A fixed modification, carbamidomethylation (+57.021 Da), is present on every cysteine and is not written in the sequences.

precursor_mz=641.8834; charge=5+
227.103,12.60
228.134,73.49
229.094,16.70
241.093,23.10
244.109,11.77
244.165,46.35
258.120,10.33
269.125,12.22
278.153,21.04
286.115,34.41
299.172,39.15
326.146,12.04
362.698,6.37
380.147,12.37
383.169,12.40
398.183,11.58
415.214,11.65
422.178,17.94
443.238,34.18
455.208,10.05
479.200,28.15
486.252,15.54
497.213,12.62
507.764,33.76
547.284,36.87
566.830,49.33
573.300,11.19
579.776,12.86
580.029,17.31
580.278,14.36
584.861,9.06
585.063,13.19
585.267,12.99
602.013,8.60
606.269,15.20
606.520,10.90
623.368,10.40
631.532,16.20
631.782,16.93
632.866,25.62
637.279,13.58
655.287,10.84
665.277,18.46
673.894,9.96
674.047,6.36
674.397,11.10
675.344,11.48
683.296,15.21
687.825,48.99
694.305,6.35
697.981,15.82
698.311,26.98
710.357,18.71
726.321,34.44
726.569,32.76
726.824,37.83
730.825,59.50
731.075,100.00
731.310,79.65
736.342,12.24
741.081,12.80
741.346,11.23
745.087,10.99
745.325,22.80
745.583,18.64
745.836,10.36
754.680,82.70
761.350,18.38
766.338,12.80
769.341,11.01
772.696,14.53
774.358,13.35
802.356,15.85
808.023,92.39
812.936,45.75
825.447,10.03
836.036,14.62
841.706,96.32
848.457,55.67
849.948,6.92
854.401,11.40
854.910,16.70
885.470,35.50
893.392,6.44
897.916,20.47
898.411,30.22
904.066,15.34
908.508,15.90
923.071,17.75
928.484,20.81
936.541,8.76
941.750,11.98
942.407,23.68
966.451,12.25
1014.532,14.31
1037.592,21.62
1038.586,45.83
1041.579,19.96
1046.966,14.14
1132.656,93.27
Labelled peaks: 229.094 b4, 258.120 a5, 269.125 internal-GGGP, 278.153 y2, 286.115 b5, 383.169 b6, 398.183 y3-NH3, 415.214 y3, 422.178 b7-H2O, 479.200 b8-H2O, 486.252 y4, 497.213 b8, 665.277 b9-H2O, 683.296 b9, 687.825 y11^2, 697.981 y16^3, 698.311 y16^3 13C, 754.680 y18^3, 766.338 b10-H2O, 808.023 y19^3, 841.706 y20^3, 854.401 y13^2, 854.910 y13^2 13C, 897.916 y14^2, 898.411 y14^2 13C, 941.750 y23^3, 966.451 y15^2
Assignment: GGGGGPGGWTCGLCHSWFPERDEYVAHMK
Probability correct: 99%
Modifications: only the fixed ones
Error: +1.7 ppm
Share of listed intensity explained: 30%
Species: Homo sapiens
Precursor neutral mass: 3204.381 Da

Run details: The material is from Homo sapiens. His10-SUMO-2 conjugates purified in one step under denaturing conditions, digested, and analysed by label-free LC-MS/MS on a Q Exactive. Recorded for this sample: strain: U2OS; treatment: untreated; time: 0 h; extract: His10-SUMO-2 conjugate purification (denaturing). Peptides were generated by digestion with trypsin. The spectra were recorded with HCD fragmentation.